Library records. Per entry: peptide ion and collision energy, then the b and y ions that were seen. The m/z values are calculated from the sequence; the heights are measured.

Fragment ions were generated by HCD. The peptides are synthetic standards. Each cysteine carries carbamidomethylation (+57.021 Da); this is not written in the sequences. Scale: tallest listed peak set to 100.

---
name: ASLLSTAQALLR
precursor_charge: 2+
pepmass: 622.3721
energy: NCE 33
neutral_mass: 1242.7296
mzs: [159.0764, 175.1190, 272.1605, 288.2030, 385.2445, 401.2871, 472.3242, 600.3828, 671.4199, 772.4676, 859.4996, 972.5837, 1085.6677]
intensities: [4, 10, 19, 6, 5, 4, 7, 14, 23, 35, 100, 29, 2]
ann: ["b2", "y1", "b3", "y2", "b4", "y3", "y4", "y5", "y6", "y7", "y8", "y9", "y10"]

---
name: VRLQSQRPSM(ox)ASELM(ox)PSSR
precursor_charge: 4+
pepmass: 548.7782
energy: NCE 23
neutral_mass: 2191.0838
mzs: [175.1190, 223.6215, 297.1392, 349.1830, 353.6812, 400.5486, 434.7592, 446.2358, 453.2383, 496.2525, 533.9472, 536.9205, 582.9590, 593.2712, 635.8379, 673.3313, 679.3539, 706.3552, 743.8752, 800.4172, 835.3978, 873.9349]
intensities: [1, 15, 7, 3, 7, 2, 2, 100, 4, 6, 10, 4, 22, 20, 14, 1, 8, 5, 74, 61, 3, 14]
ann: ["y1", "y4^2", "y5^2", "y3", "y6^2", "b10^3", "b7^2", "y4", "b12^3", "b13^3", "b14^3", "y14^3", "b15^3", "y5", "b11^2", "b18^3", "b12^2", "y6", "b13^2", "b14^2", "y7", "b15^2"]

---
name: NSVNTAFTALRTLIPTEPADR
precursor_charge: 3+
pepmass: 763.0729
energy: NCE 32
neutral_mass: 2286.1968
mzs: [175.1190, 202.0822, 301.1506, 393.1931, 458.2358, 516.2413, 587.2784, 688.3260, 691.3936, 726.9121, 777.4359, 785.3788, 850.9702, 886.4887, 898.4629, 937.0125, 994.0340, 999.5364, 1043.5682, 1087.0842, 1502.8325]
intensities: [23, 31, 23, 20, 32, 5, 6, 7, 9, 11, 23, 71, 43, 55, 15, 32, 100, 6, 31, 6, 5]
ann: ["y1", "b2", "b3", "y7^2", "y4", "b5", "y5", "y6", "y12^2", "y13^2", "y14^2", "y7", "y15^2", "y16^2", "y8", "y17^2", "y18^2", "b19^2", "y19^2", "y20^2", "b14"]

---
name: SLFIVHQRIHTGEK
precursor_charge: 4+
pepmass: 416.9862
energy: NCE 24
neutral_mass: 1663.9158
mzs: [147.1128, 201.1234, 333.1768, 348.1918, 369.2002, 402.2230, 411.2401, 420.7379, 434.2245, 439.9177, 484.7672, 488.9405, 526.6352, 553.2967, 602.8309, 659.3729]
intensities: [6, 14, 1, 1, 4, 8, 9, 2, 1, 12, 5, 100, 5, 18, 51, 11]
ann: ["y1", "b2", "y3", "b3", "y9^3", "y10^3", "b10^3", "y7^2", "y4", "y11^3", "y8^2", "y12^3", "y13^3", "y9^2", "y10^2", "y11^2"]

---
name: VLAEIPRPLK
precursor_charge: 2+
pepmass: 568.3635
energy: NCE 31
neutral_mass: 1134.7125
mzs: [147.1128, 213.1598, 260.1969, 284.1969, 305.7054, 357.2496, 362.2474, 413.2395, 426.7687, 462.2873, 513.3508, 518.8293, 526.3235, 610.4035, 723.4875, 779.4774, 852.5302, 923.5673, 989.6143, 1036.6514]
intensities: [3, 42, 1, 12, 1, 2, 3, 18, 3, 19, 2, 19, 2, 77, 26, 1, 29, 100, 2, 8]
ann: ["y1", "b2", "y2", "b3", "y5^2", "y3", "y6^2", "b4", "y7^2", "y8^2", "y4", "y9^2", "b5", "y5", "y6", "b7", "y7", "y8", "b9", "y9"]

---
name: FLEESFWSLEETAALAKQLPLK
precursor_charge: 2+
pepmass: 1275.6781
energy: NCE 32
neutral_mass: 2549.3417
mzs: [261.1598, 357.2496, 390.2024, 470.3337, 606.2770, 726.4872, 899.5091, 910.6084, 981.6455, 1153.7303, 1282.7729, 1411.8156, 1524.8995, 1611.9316, 1798.0109]
intensities: [40, 100, 28, 24, 29, 36, 19, 32, 29, 47, 60, 47, 43, 85, 55]
ann: ["b2", "y3", "b3", "y4", "b5", "y6", "y16^2", "y8", "y9", "y11", "y12", "y13", "y14", "y15", "y16"]

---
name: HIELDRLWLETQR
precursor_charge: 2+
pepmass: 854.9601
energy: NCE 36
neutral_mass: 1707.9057
mzs: [175.1190, 251.1503, 404.2252, 551.3118, 665.3673, 832.4312, 945.5153, 1176.6523]
intensities: [100, 63, 53, 52, 38, 30, 38, 28]
ann: ["y1", "b2", "y3", "y8^2", "y10^2", "y6", "y7", "b9"]

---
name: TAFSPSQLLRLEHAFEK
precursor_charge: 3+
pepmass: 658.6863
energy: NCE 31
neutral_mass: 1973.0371
mzs: [147.1128, 173.0921, 276.1554, 320.1605, 407.1925, 423.2238, 494.2609, 628.3615, 631.3198, 692.3908, 735.9068, 776.4175, 784.4332, 827.9492, 873.4465, 901.4834, 937.0020]
intensities: [3, 38, 2, 8, 3, 6, 6, 1, 6, 2, 8, 4, 80, 60, 1, 100, 6]
ann: ["y1", "b2", "y2", "b3", "b4", "y3", "y4", "y10^2", "y5", "y11^2", "y12^2", "b14^2", "y13^2", "y14^2", "y7", "y15^2", "y16^2"]

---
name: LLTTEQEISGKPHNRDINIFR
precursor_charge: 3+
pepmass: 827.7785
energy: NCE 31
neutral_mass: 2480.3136
mzs: [175.1190, 227.1754, 328.2231, 641.3442, 662.3984, 705.3917, 733.9024, 777.4184, 777.4254, 815.4146, 833.9604, 898.4818, 962.5110, 1027.0323, 1077.5562, 1128.0800, 1184.6221]
intensities: [41, 48, 7, 67, 20, 6, 31, 100, 100, 15, 66, 66, 87, 57, 62, 97, 14]
ann: ["y1", "b2", "b3", "y10^2", "y5", "y11^2", "y12^2", "y13^2", "y6", "b7", "y14^2", "y15^2", "y16^2", "y17^2", "y18^2", "y19^2", "y20^2"]

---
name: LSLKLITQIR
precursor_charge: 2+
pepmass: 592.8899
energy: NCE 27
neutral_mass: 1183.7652
mzs: [175.1190, 201.1234, 288.2030, 314.2074, 416.2616, 436.2898, 442.3024, 492.8318, 517.3093, 536.3478, 555.3865, 630.3933, 668.4705, 743.4774, 769.5182, 871.5724, 897.5768, 984.6564, 1010.6608]
intensities: [10, 10, 4, 5, 6, 35, 14, 37, 35, 36, 26, 62, 12, 100, 4, 27, 2, 7, 4]
ann: ["y1", "b2", "y2", "b3", "y3", "y7^2", "b4", "y8^2", "y4", "y9^2", "b5", "y5", "b6", "y6", "b7", "y7", "b8", "y8", "b9"]